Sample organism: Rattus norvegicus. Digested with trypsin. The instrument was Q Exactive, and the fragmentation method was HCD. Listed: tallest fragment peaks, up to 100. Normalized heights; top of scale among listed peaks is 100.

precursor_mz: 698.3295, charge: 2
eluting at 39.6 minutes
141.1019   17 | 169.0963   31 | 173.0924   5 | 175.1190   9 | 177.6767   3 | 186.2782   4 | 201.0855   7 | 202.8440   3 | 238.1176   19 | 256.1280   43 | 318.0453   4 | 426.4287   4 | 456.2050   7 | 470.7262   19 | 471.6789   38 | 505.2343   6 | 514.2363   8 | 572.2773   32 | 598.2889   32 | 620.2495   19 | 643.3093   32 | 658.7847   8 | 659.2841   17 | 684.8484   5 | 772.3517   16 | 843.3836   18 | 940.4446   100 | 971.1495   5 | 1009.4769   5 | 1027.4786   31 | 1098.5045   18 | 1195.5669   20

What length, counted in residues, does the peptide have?
The peptide has 14 residues.

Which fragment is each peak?
175.1190 y1 +R, 572.2773 y5, 643.3093 y6 +A, 772.3517 y7 +E, 843.3836 y8 +A, 940.4446 y9 +P, 470.7262 y9^2, 1027.4786 y10 +S, 514.2363 y10^2, 1098.5045 y11 +A, 1195.5669 y12 +P, 598.2889 y12^2, 201.0855 b2 +AE, 456.2050 b5 +PAS, 1009.4769 y10-18, 505.2343 y10-18^2, 173.0924 a2, 141.1019 PA-28 internal, 169.0963 PA internal, 238.1176 PAS-18 internal, 256.1280 PAS internal

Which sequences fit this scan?
AEPASPAEAPQGDR
Certainty: 99%